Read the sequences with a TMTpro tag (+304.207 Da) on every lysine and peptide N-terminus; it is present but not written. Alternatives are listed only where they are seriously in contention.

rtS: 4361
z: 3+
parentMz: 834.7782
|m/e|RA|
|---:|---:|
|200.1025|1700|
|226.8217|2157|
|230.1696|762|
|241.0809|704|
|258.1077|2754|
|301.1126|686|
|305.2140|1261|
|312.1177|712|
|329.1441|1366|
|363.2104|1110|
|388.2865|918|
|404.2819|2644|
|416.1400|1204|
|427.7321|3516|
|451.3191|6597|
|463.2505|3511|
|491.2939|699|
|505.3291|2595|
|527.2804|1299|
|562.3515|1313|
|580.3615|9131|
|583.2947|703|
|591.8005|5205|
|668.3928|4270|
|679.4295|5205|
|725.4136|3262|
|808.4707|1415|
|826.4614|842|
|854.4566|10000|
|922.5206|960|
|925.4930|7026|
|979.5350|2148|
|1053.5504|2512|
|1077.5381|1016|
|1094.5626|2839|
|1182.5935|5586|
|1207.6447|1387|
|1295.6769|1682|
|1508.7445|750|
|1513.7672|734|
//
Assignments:
  451.3191 y1 +K
  580.3615 y2 +E
  679.4295 y3 +V
  808.4707 y4 +E
  922.5206 y5 +N
  979.5350 y6 +G
  1094.5626 y7 +D
  1207.6447 y8 +I
  404.2819 b1 +V
  505.3291 b2 +T
  668.3928 b3 +Y
  725.4136 b4 +G
  854.4566 b5 +E
  925.4930 b6 +A
  1053.5504 b7 +Q
  1182.5935 b8 +E
  1295.6769 b9 +I
  562.3515 y2-H2O
  1077.5381 y7-NH3
  826.4614 a5
  200.1025 internal AQ
  258.1077 internal QE
  301.1126 internal GNE
  329.1441 internal EAQ
  416.1400 internal DGNE
  305.2140 whole tag
ID: VTYGEAQEIIDGNEVEK (near certain, 99%)
Modifications: only the fixed ones | Chemical formula: C97[13C]14H178N22[15N]4O38 | Monoisotopic mass: 2501.3146 Da | Mass error: -0.7 ppm | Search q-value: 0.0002 | Species: Bdellovibrio bacteriovorus | Observed mass: 2501.313 Da | Order taken from the database: none

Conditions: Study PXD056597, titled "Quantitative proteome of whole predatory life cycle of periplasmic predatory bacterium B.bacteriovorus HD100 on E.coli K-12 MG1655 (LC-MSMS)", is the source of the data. Sample from Bdellovibrio bacteriovorus HD100. Protease used: trypsin. The peptides were measured on Orbitrap Fusion Lumos.